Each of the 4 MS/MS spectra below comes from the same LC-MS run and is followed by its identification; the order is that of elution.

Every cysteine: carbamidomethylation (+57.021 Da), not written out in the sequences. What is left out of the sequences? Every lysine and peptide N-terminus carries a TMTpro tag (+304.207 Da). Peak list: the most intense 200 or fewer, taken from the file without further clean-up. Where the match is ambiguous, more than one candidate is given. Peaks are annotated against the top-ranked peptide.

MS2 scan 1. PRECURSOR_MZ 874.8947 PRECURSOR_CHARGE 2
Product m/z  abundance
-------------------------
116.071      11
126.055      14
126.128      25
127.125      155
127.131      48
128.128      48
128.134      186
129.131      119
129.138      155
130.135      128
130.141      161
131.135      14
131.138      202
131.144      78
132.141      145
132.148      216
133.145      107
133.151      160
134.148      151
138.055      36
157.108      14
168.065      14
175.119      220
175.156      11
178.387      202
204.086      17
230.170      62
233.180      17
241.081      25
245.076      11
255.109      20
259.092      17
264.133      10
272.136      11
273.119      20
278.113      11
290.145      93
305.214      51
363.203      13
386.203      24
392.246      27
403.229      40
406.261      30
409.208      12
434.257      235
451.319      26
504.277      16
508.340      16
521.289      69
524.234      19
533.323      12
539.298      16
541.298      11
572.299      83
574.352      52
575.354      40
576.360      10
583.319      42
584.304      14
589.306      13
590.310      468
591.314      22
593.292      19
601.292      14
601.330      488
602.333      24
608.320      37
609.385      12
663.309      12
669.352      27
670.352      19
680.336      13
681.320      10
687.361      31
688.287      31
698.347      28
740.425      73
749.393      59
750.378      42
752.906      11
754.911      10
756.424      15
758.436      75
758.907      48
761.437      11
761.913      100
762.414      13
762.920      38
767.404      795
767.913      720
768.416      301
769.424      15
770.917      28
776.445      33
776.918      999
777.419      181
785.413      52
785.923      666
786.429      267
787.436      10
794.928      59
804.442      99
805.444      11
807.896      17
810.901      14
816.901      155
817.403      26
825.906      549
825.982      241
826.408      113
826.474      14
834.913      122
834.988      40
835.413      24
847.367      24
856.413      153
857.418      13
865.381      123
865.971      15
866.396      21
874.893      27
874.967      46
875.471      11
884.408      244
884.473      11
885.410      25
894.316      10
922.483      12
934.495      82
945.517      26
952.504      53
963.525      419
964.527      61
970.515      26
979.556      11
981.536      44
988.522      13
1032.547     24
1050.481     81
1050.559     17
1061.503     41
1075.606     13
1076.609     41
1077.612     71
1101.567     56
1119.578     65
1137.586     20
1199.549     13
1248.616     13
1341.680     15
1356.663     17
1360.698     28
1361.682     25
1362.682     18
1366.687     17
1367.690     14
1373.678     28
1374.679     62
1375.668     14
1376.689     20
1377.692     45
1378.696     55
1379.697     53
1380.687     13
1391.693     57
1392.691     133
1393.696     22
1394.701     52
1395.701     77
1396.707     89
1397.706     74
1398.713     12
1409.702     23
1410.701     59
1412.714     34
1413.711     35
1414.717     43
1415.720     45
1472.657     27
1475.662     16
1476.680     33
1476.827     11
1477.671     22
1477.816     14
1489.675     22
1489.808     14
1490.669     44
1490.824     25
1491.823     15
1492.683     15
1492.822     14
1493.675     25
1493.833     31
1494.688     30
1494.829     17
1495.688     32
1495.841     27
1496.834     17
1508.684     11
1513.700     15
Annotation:
y1 +R: 175.119
y2 +D: 290.145
y3 +L: 403.229
y4 +T: 504.277
y5 +P: 601.330
y7 +PS(+79.97): 865.381
y9 +PV: 1061.503
b1 +E: 434.257
b2 +S: 521.289
b3 +S(+79.97): 688.287
b5 +PV: 884.408
y1-H2O: 157.108
y2-H2O: 272.136
y2-NH3: 273.119
y3-NH3: 386.203
y5-H2O: 583.319
y5-NH3: 584.304
y7-H3PO4: 767.404
y7-H2O: 847.367
y9-H3PO4: 963.525
b3-H3PO4: 590.310
b4-H3PO4: 687.361
b7-H3PO4: 1050.481
b11-H3PO4: 1476.680
a1: 406.261
a5: 856.413
prec-H3PO4²⁺: 825.906
prec²⁺: 874.893
tag ion: 305.214
reporter: 126.128
reporter: 127.125
reporter: 127.131
reporter: 128.128
reporter: 128.134
reporter: 129.131
reporter: 129.138
reporter: 130.135
reporter: 130.141
reporter: 131.135
reporter: 131.138
reporter: 131.144
reporter: 132.141
reporter: 132.148
reporter: 133.145
reporter: 133.151
reporter: 134.148
b3-H3PO4 M+1: 591.314
y5 M+1: 602.333
y7-H3PO4 M+1: 768.416
y7-H3PO4 M+2: 769.424
prec-H3PO4²⁺ M+1: 826.408
a5 M+1: 857.418
y7 M+1: 866.396
b5 M+1: 885.410
y9-H3PO4 M+1: 964.527
b11-H3PO4 M+1: 1477.671
Peptide matches:
  ESS(+79.97)PVPS(+79.97)PTLDR	high
  ES(+79.97)SPVPS(+79.97)PTLDR	very low
Modifications: phosphorylation on S3 and phosphorylation on S7
Calculated mass: 1747.7756 Da
Species: Mus musculus
Stretches of unproven order: P4-V5, P6-S7

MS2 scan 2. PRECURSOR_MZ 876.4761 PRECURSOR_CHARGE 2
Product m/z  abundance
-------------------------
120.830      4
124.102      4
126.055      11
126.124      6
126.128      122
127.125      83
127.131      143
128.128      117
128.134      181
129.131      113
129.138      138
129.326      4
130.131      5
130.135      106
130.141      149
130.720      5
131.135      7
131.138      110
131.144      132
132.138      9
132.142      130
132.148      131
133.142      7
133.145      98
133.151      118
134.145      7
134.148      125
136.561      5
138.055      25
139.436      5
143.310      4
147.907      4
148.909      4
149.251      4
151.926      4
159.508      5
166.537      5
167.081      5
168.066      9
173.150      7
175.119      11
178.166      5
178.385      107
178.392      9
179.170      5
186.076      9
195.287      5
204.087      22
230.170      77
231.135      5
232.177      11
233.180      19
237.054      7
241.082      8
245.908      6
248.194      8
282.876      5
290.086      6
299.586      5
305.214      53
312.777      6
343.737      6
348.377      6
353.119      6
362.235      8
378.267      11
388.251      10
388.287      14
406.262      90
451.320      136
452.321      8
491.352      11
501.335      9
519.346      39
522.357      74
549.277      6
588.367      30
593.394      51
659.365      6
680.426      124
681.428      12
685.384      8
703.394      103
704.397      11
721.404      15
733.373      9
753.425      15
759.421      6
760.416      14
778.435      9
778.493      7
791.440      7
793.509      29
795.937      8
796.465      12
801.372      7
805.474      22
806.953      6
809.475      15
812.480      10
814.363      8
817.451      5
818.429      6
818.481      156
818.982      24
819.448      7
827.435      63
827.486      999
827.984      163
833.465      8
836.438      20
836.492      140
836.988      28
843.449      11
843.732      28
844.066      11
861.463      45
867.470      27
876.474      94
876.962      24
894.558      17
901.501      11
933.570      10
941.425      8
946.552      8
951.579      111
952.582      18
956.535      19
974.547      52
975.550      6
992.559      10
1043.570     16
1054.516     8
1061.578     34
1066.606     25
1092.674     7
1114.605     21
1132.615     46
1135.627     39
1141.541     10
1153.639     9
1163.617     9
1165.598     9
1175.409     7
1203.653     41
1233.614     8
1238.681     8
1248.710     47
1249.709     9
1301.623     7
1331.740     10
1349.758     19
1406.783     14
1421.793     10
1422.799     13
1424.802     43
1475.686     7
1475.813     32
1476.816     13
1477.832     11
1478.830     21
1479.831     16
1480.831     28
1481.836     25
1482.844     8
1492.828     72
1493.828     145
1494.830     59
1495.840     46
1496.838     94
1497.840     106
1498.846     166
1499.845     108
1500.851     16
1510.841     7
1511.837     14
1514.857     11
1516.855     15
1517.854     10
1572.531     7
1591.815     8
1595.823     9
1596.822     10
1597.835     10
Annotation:
y1 +K: 451.320
y2 +A: 522.357
y3 +A: 593.394
y4 +S: 680.426
y5 +I: 793.509
y6 +T: 894.558
y7 +G: 951.579
y8 +D: 1066.606
y9 +S(+79.97): 1233.614
b1 +T: 406.262
b2 +I: 519.346
b4 +S(+79.97)D: 801.372
b10: 1301.623
y5-H2O²⁺: 388.251
y7-H2O: 933.570
y9-H3PO4: 1135.627
y10-H3PO4: 1248.710
b2-H2O: 501.335
b3-H3PO4: 588.367
b4-H3PO4: 703.394
b5-H3PO4: 760.416
b6-H3PO4: 861.463
b6-H2O: 941.425
b7-H3PO4: 974.547
b7-H2O: 1054.516
b8-H3PO4: 1061.578
b8-H2O: 1141.541
b9-H3PO4: 1132.615
b10-H3PO4: 1203.653
a1: 378.267
a2: 491.352
prec-H3PO4²⁺: 827.486
prec-H2O²⁺: 867.470
prec²⁺: 876.474
tag ion: 305.214
reporter: 126.124
reporter: 126.128
reporter: 127.125
reporter: 127.131
reporter: 128.128
reporter: 128.134
reporter: 129.131
reporter: 129.138
reporter: 130.131
reporter: 130.135
reporter: 130.141
reporter: 131.135
reporter: 131.138
reporter: 131.144
reporter: 132.138
reporter: 132.142
reporter: 132.148
reporter: 133.142
reporter: 133.145
reporter: 133.151
reporter: 134.145
reporter: 134.148
y1 M+1: 452.321
y4 M+1: 681.428
b4-H3PO4 M+1: 704.397
prec-H3PO4²⁺ M+1: 827.984
prec²⁺ M+1: 876.962
y7 M+1: 952.582
b7-H3PO4 M+1: 975.550
y10-H3PO4 M+1: 1249.709
Peptide matches:
  TIS(+79.97)DGTISAAK	very high
Modifications: phosphorylation on S3
Calculated mass: 1750.9363 Da
Species: Mus musculus
Stretches of unproven order: none

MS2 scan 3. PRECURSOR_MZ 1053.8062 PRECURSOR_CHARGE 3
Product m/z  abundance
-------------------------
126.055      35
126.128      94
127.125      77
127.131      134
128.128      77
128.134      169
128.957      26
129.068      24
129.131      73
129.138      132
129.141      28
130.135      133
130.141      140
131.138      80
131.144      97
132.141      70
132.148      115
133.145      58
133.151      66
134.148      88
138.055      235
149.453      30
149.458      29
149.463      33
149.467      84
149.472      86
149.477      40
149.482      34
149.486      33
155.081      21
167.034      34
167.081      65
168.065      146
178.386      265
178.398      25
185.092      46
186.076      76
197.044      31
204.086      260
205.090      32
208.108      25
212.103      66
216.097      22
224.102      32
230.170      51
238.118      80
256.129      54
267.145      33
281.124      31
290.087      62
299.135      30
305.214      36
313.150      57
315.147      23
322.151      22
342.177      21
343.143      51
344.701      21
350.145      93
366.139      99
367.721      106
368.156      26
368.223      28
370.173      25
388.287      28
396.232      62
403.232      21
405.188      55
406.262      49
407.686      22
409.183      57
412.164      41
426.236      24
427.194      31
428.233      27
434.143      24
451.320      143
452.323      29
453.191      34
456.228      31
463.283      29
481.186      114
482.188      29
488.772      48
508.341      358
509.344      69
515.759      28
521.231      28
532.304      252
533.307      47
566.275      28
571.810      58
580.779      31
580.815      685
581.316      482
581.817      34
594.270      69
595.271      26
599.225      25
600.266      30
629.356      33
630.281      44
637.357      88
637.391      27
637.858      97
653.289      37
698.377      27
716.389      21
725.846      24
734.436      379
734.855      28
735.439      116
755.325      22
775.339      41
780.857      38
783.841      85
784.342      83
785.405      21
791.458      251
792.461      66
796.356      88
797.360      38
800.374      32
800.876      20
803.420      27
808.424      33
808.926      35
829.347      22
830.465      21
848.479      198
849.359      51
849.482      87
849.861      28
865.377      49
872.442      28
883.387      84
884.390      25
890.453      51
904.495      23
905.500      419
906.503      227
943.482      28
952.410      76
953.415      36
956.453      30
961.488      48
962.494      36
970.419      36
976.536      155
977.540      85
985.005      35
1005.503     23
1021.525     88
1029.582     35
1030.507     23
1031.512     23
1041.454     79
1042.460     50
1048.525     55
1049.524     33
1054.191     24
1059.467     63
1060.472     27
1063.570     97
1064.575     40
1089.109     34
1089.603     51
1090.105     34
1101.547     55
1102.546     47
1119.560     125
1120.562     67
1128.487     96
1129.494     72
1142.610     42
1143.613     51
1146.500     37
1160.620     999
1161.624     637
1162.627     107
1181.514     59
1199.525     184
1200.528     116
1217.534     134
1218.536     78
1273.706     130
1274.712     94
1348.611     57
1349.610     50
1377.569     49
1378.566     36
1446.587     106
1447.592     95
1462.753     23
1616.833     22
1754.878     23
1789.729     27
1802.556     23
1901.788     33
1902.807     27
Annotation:
y1 +K: 451.320
y2 +G: 508.341
y4 +PE: 734.436
y4²⁺: 367.721
y5 +G: 791.458
y5²⁺: 396.232
y6 +G: 848.479
y7 +G: 905.500
y8 +A: 976.536
y8²⁺: 488.772
y9 +S: 1063.570
y10 +P: 1160.620
y10²⁺: 580.815
y11 +L: 1273.706
y11²⁺: 637.357
y15²⁺: 808.424
b1 +T: 406.262
b2 +G: 463.283
b3 +S(+79.97): 630.281
b8: 1059.467
b9 +S: 1146.500
b10 +A: 1217.534
b11 +C: 1377.569
y6-H2O: 830.465
y10-H2O: 1142.610
y10-H2O²⁺: 571.810
b4-H3PO4: 629.356
b5-H3PO4: 716.389
b5-H2O: 796.356
b6-H3PO4: 803.420
b6-H2O: 883.387
b7-H3PO4: 890.453
b7-H2O: 970.419
b8-H3PO4: 961.488
b8-H2O: 1041.454
b9-H3PO4: 1048.525
b9-H2O: 1128.487
b10-H3PO4: 1119.560
b10-H2O: 1199.525
b12-H3PO4: 1446.587
internal-AG: 129.068
internal-PG: 155.081
internal-PS-H2O: 167.081
internal-PS: 185.092
internal-PGG: 212.103
internal-SAG: 216.097
internal-PSA-H2O: 238.118
internal-PSA: 256.129
internal-PSAG: 313.150
internal-PGGM: 343.143
internal-PSAGG: 370.173
internal-PSAGGG: 427.194
internal-PGGML: 456.228
tag ion: 305.214
reporter: 126.128
reporter: 127.125
reporter: 127.131
reporter: 128.128
reporter: 128.134
reporter: 129.131
reporter: 129.138
reporter: 129.141
reporter: 130.135
reporter: 130.141
reporter: 131.138
reporter: 131.144
reporter: 132.141
reporter: 132.148
reporter: 133.145
reporter: 133.151
reporter: 134.148
y4²⁺ M+1: 368.223
y1 M+1: 452.323
y2 M+1: 509.344
y10²⁺ M+1: 581.316
y10²⁺ M+2: 581.817
y11²⁺ M+1: 637.858
y4 M+1: 735.439
y5 M+1: 792.461
b5-H2O M+1: 797.360
y15²⁺ M+1: 808.926
y6 M+1: 849.482
b6-H2O M+1: 884.390
y7 M+1: 906.503
b8-H3PO4 M+1: 962.494
y8 M+1: 977.540
b8-H2O M+1: 1042.460
b9-H3PO4 M+1: 1049.524
b8 M+1: 1060.472
y9 M+1: 1064.575
b10-H3PO4 M+1: 1120.562
b9-H2O M+1: 1129.494
y10-H2O M+1: 1143.613
y10 M+1: 1161.624
y10 M+2: 1162.627
b10-H2O M+1: 1200.528
b10 M+1: 1218.536
y11 M+1: 1274.712
b11 M+1: 1378.566
b12-H3PO4 M+1: 1447.592
Peptide matches:
  TGS(+79.97)PSSSASACS(+79.97)PGGMLPSAGGGPEGK	very high
Modifications: phosphorylation on S3 and phosphorylation on S12
Calculated mass: 3158.3948 Da
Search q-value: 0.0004
Species: Mus musculus
Stretches of unproven order: P4-A8, P13-M16, P24-E25

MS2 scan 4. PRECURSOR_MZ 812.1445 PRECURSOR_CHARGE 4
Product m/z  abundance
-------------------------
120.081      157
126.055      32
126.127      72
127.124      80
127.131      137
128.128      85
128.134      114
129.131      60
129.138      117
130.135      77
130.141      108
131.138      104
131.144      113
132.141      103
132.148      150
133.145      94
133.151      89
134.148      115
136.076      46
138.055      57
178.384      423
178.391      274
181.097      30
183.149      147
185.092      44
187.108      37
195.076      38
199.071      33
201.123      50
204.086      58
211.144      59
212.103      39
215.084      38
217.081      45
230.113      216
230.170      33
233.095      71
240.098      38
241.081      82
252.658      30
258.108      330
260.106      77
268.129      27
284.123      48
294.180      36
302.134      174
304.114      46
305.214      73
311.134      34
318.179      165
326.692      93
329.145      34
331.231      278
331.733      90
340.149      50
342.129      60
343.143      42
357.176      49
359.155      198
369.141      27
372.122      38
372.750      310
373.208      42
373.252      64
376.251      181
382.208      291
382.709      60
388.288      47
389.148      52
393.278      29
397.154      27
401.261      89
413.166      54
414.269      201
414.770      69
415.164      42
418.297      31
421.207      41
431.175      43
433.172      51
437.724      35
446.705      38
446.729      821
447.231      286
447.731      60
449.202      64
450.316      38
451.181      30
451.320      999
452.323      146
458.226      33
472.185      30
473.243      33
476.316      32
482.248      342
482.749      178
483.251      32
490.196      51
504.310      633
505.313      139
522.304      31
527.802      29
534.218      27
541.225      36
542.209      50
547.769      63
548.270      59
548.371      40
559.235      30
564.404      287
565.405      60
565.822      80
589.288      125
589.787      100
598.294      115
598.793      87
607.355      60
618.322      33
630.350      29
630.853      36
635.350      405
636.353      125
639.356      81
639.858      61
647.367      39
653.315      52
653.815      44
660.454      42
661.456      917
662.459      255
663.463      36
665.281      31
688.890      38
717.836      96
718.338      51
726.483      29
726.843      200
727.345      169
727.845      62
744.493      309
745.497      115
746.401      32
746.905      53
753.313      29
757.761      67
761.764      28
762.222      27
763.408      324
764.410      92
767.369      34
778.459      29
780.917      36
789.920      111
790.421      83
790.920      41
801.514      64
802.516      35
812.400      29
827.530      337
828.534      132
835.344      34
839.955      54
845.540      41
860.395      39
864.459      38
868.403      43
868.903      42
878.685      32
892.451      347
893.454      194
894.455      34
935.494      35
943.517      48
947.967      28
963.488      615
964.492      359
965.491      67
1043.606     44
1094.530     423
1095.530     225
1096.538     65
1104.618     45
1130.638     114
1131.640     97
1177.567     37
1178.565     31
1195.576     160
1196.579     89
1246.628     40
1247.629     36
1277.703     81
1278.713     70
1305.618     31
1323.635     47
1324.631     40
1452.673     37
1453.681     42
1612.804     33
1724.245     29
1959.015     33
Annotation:
y1 +K: 451.320
y2 +I: 564.404
y3 +P: 661.456
y3²⁺: 331.231
y5 +TT(+79.97): 943.517
y8 +SDT: 1246.628
y18²⁺: 1177.567
y22⁴⁺: 718.338
b1 +A: 376.251
b2 +Q: 504.310
b3 +M: 635.350
b4 +Q: 763.408
b5 +E: 892.451
b6 +A: 963.488
b7 +M: 1094.530
b8 +T: 1195.576
b9 +Q: 1323.635
b10 +E: 1452.673
y4-H3PO4: 744.493
y4-H3PO4²⁺: 372.750
y5-H3PO4: 845.540
b3-NH3: 618.322
b9-H2O: 1305.618
a2: 476.316
a3: 607.355
a5: 864.459
a6: 935.494
internal-PI-CO: 183.149
internal-VS: 187.108
internal-DT-H2O: 199.071
internal-PI: 211.144
internal-TQ-H2O: 212.103
internal-MT-H2O: 215.084
internal-DT: 217.081
internal-TQ: 230.113
internal-MT: 233.095
internal-QE-H2O: 240.098
internal-QE: 258.108
internal-QM: 260.106
internal-VSD-H2O: 284.123
internal-VSD: 302.134
internal-SDT: 304.114
internal-QEA-H2O: 311.134
internal-QEA: 329.145
internal-QEV: 357.176
internal-TQE: 359.155
internal-MQE: 389.148
internal-EVSD: 431.175
internal-EAMT: 433.172
internal-SDVF: 449.202
internal-FSDT: 451.181
internal-TQEV: 458.226
internal-MTQE: 490.196
immonium F: 120.081
tag ion: 305.214
reporter: 126.127
reporter: 127.124
reporter: 127.131
reporter: 128.128
reporter: 128.134
reporter: 129.131
reporter: 129.138
reporter: 130.135
reporter: 130.141
reporter: 131.138
reporter: 131.144
reporter: 132.141
reporter: 132.148
reporter: 133.145
reporter: 133.151
reporter: 134.148
y3²⁺ M+1: 331.733
y4-H3PO4²⁺ M+1: 373.252
y1 M+1: 452.323
b2 M+1: 505.313
y2 M+1: 565.405
b3 M+1: 636.353
y3 M+1: 662.459
y3 M+2: 663.463
y4-H3PO4 M+1: 745.497
b4 M+1: 764.410
b5 M+1: 893.454
b5 M+2: 894.455
b6 M+1: 964.492
b6 M+2: 965.491
b7 M+1: 1095.530
b7 M+2: 1096.538
b8 M+1: 1196.579
y8 M+1: 1247.629
b9 M+1: 1324.631
b10 M+1: 1453.681
Peptide matches:
  AQMQEAMTQEVSDVFSDTTT(+79.97)PIK	very high
Modifications: phosphorylation on T20
Calculated mass: 3244.5530 Da
Species: Mus musculus
Stretches of unproven order: V11-F15, S16-T18, T19-T20

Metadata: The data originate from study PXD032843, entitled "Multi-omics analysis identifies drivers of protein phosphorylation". The sample material stems from Mus musculus. The study asks which genetic factors drive protein phosphorylation across genetically diverse mice. Heart, kidney and liver from one male and one female mouse of each of 58 Collaborative Cross strains were profiled for proteins, phosphopeptides and transcripts. Phosphorylation QTL were mapped and mediation analysis identified kinases and other regulators. Each run is a TMT multiplex of many mice. Urea lysis, reduction/alkylation, Lys-C/trypsin digestion, TMT16plex (heart, kidney) or TMT11plex (liver) labelling with pooled reference channel, Fe-NTA phosphopeptide enrichment; nanoLC on Orbitrap Eclipse/Lumos, SPS-MS3, FAIMS. The sample: strain: Collaborative Cross strains (mixed in multiplex); material: kidney; treatment: fasted 6 hours; extract: Fe-NTA phosphopeptide enrichment; multiplexed samples: male and female mice of 58 Collaborative Cross strains plus pooled reference. Protease: trypsin. MS/MS fragmentation: HCD.